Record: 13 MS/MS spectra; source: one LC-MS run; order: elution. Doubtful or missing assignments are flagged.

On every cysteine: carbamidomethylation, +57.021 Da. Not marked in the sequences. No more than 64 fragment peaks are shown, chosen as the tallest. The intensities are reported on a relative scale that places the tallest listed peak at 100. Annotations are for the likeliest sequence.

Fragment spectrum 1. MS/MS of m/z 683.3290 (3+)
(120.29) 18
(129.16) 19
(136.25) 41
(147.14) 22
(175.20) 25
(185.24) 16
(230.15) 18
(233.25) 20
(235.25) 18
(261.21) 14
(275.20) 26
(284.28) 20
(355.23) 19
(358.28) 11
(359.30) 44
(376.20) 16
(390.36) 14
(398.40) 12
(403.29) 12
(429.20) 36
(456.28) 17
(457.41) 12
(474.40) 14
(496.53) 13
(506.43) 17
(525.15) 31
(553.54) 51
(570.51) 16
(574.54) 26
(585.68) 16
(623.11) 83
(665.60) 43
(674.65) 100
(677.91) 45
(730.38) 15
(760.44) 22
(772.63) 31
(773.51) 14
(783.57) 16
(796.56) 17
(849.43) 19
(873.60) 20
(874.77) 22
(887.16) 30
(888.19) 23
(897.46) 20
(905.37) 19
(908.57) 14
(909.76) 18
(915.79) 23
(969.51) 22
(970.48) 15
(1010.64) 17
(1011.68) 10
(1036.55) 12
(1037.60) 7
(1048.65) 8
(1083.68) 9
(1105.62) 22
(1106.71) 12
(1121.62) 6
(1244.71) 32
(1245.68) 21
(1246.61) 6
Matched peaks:
* 175.20 = y1
* 390.36 = y4
* 553.54 = y5
* 796.56 = y7
* 897.46 = y8
* 1010.64 = y9
* 574.54 = y10++
* 1244.71 = y11
* 623.11 = y11++
* 772.63 = y14++
* 887.16 = y16++
* 275.20 = b2
* 376.20 = b3
* 358.28 = b3-H2O
* 136.25 = immonium Y
* 1011.68 = y9 isotope
* 1245.68 = y11 isotope
Best hit: CNTQSVIPHLTENYGASR with an M+1 precursor
Confidence: 99%
Alternative assignments: none
Explained intensity: 33%

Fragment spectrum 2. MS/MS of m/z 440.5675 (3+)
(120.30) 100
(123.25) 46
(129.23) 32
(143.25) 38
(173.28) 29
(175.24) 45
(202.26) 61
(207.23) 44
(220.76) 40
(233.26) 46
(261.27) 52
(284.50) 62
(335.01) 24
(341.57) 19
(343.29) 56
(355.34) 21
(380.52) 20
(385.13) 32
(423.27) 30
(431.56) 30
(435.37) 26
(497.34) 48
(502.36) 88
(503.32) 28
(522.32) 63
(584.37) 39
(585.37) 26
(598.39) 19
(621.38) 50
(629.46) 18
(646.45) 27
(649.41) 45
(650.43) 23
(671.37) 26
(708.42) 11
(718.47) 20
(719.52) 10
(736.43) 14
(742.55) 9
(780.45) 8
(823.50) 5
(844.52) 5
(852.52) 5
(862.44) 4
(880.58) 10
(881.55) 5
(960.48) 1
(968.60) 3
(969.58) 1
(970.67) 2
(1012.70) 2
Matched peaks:
* 175.24 = y1
* 343.29 = y3
* 220.76 = y4++
* 497.34 = y5
* 584.37 = y6
* 671.37 = y7
* 355.34 = b3
* 502.36 = b4
* 649.41 = b5
* 736.43 = b6
* 823.50 = b7
* 880.58 = b8
* 718.47 = b6-H2O
* 862.44 = b8-H2O
* 960.48 = b9-NH3
* 852.52 = a8
* 120.30 = immonium F
* 503.32 = b4 isotope
* 650.43 = b5 isotope
* 719.52 = b6-H2O isotope
* 881.55 = b8 isotope
Best hit: [Acetyl]-RVGFFSSGPPAR
Confidence: 85%
Alternative assignments: none
Explained intensity: 43%

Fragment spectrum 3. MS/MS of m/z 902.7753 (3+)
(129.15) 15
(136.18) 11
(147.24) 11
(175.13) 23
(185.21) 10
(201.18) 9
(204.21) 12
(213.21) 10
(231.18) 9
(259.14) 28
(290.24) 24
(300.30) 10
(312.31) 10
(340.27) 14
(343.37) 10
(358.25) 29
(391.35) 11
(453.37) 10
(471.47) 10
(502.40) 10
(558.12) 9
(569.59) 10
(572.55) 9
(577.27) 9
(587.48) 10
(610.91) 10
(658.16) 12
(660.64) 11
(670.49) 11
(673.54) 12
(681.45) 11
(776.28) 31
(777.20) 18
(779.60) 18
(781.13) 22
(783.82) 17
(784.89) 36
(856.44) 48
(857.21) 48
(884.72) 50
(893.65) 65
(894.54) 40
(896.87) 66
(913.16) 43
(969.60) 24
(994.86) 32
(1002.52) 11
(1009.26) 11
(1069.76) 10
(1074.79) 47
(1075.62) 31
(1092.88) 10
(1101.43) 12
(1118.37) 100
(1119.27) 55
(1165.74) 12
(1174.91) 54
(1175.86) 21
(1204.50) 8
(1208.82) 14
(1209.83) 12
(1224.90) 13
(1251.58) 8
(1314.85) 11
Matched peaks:
* 175.13 = y1
* 290.24 = y2
* 502.40 = y4
* 784.89 = y13++
* 856.44 = y15++
* 913.16 = y16++
* 994.86 = y17++
* 1074.79 = y18++
* 1118.37 = y19++
* 1174.91 = y20++
* 259.14 = b2
* 358.25 = b3
* 471.47 = b4
* 1208.82 = b21++
* 1165.74 = y20-H2O++
* 340.27 = b3-H2O
* 453.37 = b4-H2O
* 231.18 = a2
* 896.87 = parent-H2O+++
* 136.18 = immonium Y
Best hit: EEVLSCYIGSNQEEKPVKLPDDR with an M+1 precursor
Confidence: 85%
Alternative assignments: none
Explained intensity: 45%

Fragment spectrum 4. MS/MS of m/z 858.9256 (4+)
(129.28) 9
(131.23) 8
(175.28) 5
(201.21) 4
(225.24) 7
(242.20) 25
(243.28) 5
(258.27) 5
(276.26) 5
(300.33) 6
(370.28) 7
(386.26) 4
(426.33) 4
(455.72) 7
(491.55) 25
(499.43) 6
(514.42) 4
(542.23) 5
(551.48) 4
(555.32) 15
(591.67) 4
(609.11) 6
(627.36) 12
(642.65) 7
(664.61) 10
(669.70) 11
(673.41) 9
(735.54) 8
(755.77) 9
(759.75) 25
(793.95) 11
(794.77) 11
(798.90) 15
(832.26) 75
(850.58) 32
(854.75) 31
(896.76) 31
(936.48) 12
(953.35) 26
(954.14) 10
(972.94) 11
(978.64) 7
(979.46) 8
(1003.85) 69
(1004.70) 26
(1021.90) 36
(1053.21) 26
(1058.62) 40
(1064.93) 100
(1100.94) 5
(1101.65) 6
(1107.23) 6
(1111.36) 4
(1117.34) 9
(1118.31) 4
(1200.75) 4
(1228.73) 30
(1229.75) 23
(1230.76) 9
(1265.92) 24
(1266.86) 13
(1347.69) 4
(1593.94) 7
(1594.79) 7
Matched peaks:
* 175.28 = y1
* 551.48 = y5
* 276.26 = y5++
* 832.26 = y14++
* 555.32 = y14+++
* 896.76 = y15++
* 953.35 = y16++
* 1003.85 = y17++
* 669.70 = y17+++
* 1053.21 = y18++
* 1117.34 = y19++
* 1265.92 = y22++
* 978.64 = y25+++
* 1021.90 = y26+++
* 242.20 = b2
* 370.28 = b3
* 499.43 = b4
* 627.36 = b5
* 664.61 = b11++
* 225.24 = b2-NH3
Best hit: LQQEQFKPAEQVTLEPFERDHACVVGGYR with an M+1 precursor
Confidence: 95%
Alternative assignments: none
Explained intensity: 41%

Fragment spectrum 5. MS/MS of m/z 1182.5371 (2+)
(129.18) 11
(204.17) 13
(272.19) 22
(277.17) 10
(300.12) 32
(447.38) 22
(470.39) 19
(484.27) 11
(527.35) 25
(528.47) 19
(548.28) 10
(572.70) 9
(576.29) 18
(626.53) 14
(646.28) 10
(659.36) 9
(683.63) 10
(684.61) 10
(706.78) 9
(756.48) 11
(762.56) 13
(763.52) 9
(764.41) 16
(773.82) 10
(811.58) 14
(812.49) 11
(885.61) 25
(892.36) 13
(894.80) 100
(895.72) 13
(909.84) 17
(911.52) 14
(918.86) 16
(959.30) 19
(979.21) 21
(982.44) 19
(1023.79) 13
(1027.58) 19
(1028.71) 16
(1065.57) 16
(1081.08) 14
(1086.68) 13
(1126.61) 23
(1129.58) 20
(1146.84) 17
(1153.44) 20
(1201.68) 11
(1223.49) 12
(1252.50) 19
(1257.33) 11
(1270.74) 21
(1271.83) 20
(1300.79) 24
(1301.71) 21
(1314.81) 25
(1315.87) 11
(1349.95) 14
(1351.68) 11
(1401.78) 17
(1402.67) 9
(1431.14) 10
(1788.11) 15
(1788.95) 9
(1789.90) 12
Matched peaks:
* 470.39 = y4
* 527.35 = y5
* 626.53 = y6
* 811.58 = y8
* 1027.58 = y10
* 1300.79 = y13
* 1401.78 = y14
* 894.80 = y17++
* 959.30 = y18++
* 300.12 = b2
* 447.38 = b3
* 576.29 = b4
* 548.28 = a4
* 272.19 = y2 or a2
* 1301.71 = y13 isotope
* 1402.67 = y14 isotope
Best hit: LWFEPECTGSESEGQVGPTPR with an M+1 precursor
Confidence: 98%
Alternative assignments: none
Explained intensity: 36%

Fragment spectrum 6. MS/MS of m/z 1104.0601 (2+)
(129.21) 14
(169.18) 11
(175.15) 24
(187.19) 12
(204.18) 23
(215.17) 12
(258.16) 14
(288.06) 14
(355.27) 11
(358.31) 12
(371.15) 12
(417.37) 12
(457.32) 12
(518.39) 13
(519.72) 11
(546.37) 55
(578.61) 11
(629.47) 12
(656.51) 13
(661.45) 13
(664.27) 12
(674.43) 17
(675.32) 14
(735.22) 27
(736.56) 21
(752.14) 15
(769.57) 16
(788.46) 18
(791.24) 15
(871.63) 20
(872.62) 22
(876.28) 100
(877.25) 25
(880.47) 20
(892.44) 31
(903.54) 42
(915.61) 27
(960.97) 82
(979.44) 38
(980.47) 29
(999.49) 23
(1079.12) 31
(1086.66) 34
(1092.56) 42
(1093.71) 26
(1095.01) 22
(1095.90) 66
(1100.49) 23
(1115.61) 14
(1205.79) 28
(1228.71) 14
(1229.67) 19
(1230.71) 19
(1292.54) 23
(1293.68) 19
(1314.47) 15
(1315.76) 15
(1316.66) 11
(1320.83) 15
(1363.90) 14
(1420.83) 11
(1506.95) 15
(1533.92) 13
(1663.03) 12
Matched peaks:
* 175.15 = y1
* 546.37 = y5
* 661.45 = y6
* 892.44 = y9
* 979.44 = y10
* 1092.56 = y11
* 1205.79 = y12
* 1292.54 = y13
* 1420.83 = y14
* 1533.92 = y15
* 960.97 = y18++
* 288.06 = b3
* 417.37 = b4
* 674.43 = b6
* 915.61 = b8
* 1115.61 = b10
* 1228.71 = b11
* 1315.76 = b12
* 903.54 = b18++
* 788.46 = y8-NH3
* 769.57 = b7-H2O
* 1095.01 = parent-H2O++
* 1095.90 = parent-NH3++
* 980.47 = y10 isotope
* 1093.71 = y11 isotope
* 1293.68 = y13 isotope
* 1316.66 = b12 isotope
Best hit: STVEKELQSIISSSGN[Deamidated]GSLNR
Confidence: 95%
Alternative assignments: none
Explained intensity: 51%

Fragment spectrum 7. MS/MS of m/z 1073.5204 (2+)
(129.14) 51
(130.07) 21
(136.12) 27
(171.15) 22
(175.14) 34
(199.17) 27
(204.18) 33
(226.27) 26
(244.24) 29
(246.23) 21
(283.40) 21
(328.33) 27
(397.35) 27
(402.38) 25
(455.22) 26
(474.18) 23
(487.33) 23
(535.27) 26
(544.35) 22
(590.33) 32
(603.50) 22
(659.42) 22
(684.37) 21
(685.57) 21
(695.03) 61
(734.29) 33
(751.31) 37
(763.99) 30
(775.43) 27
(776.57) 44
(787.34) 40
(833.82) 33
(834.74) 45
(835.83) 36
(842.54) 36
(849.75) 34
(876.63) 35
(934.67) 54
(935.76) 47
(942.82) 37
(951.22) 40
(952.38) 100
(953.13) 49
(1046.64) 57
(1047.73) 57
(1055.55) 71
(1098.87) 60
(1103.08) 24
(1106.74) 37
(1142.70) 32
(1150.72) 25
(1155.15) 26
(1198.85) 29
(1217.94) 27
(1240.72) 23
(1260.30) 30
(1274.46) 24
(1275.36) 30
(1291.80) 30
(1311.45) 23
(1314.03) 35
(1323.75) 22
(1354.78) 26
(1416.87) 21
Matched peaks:
* 246.23 = y2
* 535.27 = y4
* 952.38 = y17++
* 487.33 = b4
* 544.35 = b5
* 1240.72 = b11
* 1311.45 = b12
* 129.14 = y1-H2O
* 763.99 = y13-H2O++
* 226.27 = b2-NH3
* 136.12 = immonium Y
Best hit: KNPFGGEYTVFAGLEECVK with an M+1 precursor
Confidence: 60%
Alternative assignments: none

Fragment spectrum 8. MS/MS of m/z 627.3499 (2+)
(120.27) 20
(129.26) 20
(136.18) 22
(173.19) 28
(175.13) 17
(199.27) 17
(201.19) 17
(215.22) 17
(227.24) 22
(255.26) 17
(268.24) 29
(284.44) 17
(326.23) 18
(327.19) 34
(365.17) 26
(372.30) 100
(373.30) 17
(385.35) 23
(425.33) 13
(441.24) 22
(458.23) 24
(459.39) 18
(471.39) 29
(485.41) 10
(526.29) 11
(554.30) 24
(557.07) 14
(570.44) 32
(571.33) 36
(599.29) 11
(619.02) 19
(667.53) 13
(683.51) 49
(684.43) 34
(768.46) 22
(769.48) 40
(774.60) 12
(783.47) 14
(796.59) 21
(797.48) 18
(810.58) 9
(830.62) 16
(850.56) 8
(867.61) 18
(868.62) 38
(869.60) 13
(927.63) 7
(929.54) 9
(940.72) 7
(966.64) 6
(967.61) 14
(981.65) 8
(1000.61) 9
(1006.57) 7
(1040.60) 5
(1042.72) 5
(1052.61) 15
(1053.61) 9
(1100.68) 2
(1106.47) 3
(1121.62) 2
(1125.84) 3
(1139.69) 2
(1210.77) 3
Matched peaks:
* 372.30 = y4
* 471.39 = y5
* 570.44 = y6
* 683.51 = y7
* 796.59 = y8
* 927.63 = y9
* 1042.72 = y10
* 327.19 = b3
* 458.23 = b4
* 571.33 = b5
* 783.47 = b7
* 441.24 = b4-NH3
* 554.30 = b5-NH3
* 373.30 = y4 isotope
Best hit: [Delta:H(2)C(2)]-QGDMLLVVPAGK
Confidence: 90%
Alternative assignments: none
Explained intensity: 36%

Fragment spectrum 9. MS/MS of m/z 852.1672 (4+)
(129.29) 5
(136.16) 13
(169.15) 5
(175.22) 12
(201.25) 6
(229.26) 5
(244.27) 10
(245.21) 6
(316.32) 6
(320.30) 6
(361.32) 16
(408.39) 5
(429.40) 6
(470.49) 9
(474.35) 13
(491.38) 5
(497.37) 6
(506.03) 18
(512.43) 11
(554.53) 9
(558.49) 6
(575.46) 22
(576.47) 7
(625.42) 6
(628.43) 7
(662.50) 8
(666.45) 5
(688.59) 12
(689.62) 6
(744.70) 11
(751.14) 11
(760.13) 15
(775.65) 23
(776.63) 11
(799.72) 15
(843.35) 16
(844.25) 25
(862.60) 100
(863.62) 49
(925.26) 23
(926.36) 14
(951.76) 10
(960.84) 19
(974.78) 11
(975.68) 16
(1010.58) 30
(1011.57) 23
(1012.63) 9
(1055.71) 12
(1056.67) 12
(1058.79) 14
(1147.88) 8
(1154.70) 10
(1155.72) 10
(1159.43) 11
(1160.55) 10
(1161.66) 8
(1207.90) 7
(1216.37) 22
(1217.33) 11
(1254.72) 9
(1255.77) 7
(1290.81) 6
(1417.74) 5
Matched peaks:
* 175.22 = y1
* 361.32 = y3
* 474.35 = y4
* 575.46 = y5
* 688.59 = y6
* 775.65 = y7
* 862.60 = y8
* 975.68 = y9
* 1290.81 = y12
* 320.30 = b2
* 662.50 = b6
* 470.49 = b8++
* 1010.58 = b9
* 506.03 = b9++
* 554.53 = b10++
* 1254.72 = b11
* 1417.74 = b12
* 760.13 = b13++
* 925.26 = b17++
* 960.84 = b18++
* 1058.79 = b20++
* 1159.43 = b22++
* 1216.37 = b23++
* 558.49 = y5-NH3
* 951.76 = b18-H2O++
* 136.16 = immonium Y
* 576.47 = y5 isotope
* 689.62 = y6 isotope
* 776.63 = y7 isotope
* 863.62 = y8 isotope
* 1011.57 = b9 isotope
* 1255.77 = b11 isotope
Best hit: YRPSSAYNAPFYTTN[Deamidated]GGAPVSNNISSLTIGER
Confidence: 70%
Alternative assignments: YRPSSAYN[Deamidated]APFYTTNGGAPVSNNISSLTIGER (prob. 15%); YRPSSAYNAPFYTTNGGAPVSNNISSLTIGER with an M+1 precursor (prob. 5%)

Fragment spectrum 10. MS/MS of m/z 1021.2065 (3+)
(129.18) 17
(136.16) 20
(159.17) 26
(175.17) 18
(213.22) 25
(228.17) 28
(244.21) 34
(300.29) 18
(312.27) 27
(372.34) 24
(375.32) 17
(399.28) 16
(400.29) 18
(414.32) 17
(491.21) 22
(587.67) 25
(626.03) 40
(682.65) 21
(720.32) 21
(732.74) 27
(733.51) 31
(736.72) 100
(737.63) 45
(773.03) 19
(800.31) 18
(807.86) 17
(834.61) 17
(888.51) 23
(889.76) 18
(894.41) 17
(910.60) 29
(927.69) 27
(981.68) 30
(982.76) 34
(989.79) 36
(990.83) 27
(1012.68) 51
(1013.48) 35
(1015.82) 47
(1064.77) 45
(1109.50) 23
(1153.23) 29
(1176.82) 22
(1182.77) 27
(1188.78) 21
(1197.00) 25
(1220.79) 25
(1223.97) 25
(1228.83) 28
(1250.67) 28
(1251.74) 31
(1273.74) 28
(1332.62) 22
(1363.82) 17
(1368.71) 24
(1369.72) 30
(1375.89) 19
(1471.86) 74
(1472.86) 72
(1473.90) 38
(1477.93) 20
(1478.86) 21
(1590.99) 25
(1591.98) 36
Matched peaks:
* 244.21 = y2
* 372.34 = y3
* 910.60 = y8
* 981.68 = y9
* 1471.86 = y13
* 736.72 = y13++
* 1153.23 = y20++
* 1197.00 = y21++
* 1332.62 = y24++
* 888.51 = y24+++
* 1375.89 = y25++
* 213.22 = b2
* 312.27 = b3
* 399.28 = b4
* 894.41 = b9
* 1064.77 = b11
* 1250.67 = b12
* 626.03 = b12++
* 1363.82 = b13
* 682.65 = b13++
* 1477.93 = b14
* 1590.99 = b15
* 129.18 = y1-H2O
* 136.16 = immonium Y
* 159.17 = immonium W
* 1472.86 = y13 isotope
* 1478.86 = b14 isotope
Best hit: [Delta:H(2)C(2)]-EGVSTAVSHGLWLNIPDYDAPTQLVKPK
Confidence: 45%
Alternative assignments: none

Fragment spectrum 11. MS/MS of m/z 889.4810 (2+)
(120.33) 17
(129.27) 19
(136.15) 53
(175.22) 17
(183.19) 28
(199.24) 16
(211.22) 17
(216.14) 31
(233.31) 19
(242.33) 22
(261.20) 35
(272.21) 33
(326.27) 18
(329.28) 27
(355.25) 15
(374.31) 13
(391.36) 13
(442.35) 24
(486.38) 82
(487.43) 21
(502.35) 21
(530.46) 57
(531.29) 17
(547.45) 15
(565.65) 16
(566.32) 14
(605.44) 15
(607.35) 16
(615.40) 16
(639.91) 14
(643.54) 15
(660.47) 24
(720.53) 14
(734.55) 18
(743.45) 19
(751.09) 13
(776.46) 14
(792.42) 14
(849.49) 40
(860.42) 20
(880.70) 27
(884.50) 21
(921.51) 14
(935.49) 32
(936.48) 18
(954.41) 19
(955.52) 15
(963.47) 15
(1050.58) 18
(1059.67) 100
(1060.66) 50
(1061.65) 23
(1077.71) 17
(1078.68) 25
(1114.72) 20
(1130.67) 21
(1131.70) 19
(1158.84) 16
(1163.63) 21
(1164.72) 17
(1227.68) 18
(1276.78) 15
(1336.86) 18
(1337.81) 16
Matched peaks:
* 175.22 = y1
* 486.38 = y4
* 1336.86 = y11
* 216.14 = b2
* 329.28 = b3
* 442.35 = b4
* 199.24 = b2-NH3
* 921.51 = b8-NH3
* 880.70 = parent-H2O++
* 120.33 = immonium F
* 487.43 = y4 isotope
* 1337.81 = y11 isotope
Best hit: SQLLSFM[Oxidation]DQLIPTIR
Confidence: 35%
Alternative assignments: none

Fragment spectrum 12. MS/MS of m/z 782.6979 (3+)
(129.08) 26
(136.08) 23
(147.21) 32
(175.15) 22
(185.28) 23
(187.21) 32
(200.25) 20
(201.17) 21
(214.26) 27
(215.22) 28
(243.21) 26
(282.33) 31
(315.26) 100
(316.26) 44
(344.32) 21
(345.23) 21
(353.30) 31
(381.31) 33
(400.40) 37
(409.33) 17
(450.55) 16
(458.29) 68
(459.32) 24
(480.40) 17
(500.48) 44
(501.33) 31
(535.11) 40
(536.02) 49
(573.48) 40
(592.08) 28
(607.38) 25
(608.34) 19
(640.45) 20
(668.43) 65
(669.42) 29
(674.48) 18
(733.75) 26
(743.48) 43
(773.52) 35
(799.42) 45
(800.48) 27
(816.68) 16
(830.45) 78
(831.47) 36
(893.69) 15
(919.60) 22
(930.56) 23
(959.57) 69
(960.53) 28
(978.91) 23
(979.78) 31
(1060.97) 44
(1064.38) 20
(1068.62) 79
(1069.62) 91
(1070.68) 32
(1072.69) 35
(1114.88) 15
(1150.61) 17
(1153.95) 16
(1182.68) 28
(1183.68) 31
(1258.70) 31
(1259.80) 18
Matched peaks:
* 147.21 = y1
* 315.26 = y3
* 501.33 = y5
* 743.48 = y8
* 830.45 = y9
* 959.57 = y10
* 480.40 = y10++
* 1072.69 = y11
* 1258.70 = y13
* 344.32 = b3
* 458.29 = b4
* 668.43 = b6
* 799.42 = b7
* 930.56 = b8
* 573.48 = b11++
* 129.08 = y1-H2O
* 200.25 = y2-H2O
* 201.17 = y2-NH3
* 640.45 = a6
* 459.32 = b4 isotope
* 800.48 = b7 isotope
* 831.47 = y9 isotope
* 960.53 = y10 isotope
* 1259.80 = y13 isotope
Best hit: [Delta:H(2)C(2)]-M[Oxidation]GINPIMMSAGELESGNAGEPAK
Confidence: 75%
Alternative assignments: none

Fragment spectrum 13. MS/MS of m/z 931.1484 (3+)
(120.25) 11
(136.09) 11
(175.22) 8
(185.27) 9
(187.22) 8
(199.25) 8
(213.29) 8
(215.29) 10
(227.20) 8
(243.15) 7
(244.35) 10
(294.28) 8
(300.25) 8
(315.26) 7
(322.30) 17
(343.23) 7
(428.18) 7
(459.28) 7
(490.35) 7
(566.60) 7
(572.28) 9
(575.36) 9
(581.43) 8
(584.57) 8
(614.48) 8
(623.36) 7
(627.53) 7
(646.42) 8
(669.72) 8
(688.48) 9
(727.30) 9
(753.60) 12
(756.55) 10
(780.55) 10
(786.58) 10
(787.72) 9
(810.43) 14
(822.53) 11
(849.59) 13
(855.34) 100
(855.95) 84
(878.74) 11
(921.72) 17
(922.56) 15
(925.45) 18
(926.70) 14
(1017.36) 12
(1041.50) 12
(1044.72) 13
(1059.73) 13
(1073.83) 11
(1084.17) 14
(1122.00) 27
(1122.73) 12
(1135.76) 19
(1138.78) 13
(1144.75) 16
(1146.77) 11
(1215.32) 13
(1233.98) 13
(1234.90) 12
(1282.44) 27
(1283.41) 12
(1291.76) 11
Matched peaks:
* 175.22 = y1
* 322.30 = y2
* 566.60 = y4
* 810.43 = y6
* 646.42 = y17+++
* 1233.98 = y22++
* 1282.44 = y23++
* 1138.78 = b12
* 855.34 = y15++ or y23+++
* 1135.76 = y9 or y20++
* 120.25 = immonium F
Best hit: GAVPPVVSFNLGSLGFLTSHPFEDFR with an M+1 precursor
Confidence: 70%
Alternative assignments: none

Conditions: Species of origin: Arabidopsis thaliana. Conditions of this sample: material: seedlings; time: 10 days old. The protein sample was treated with trypsin for digestion. Spectra from Orbitrap Fusion. The fragment scans are low resolution (about ±0.5 m/z).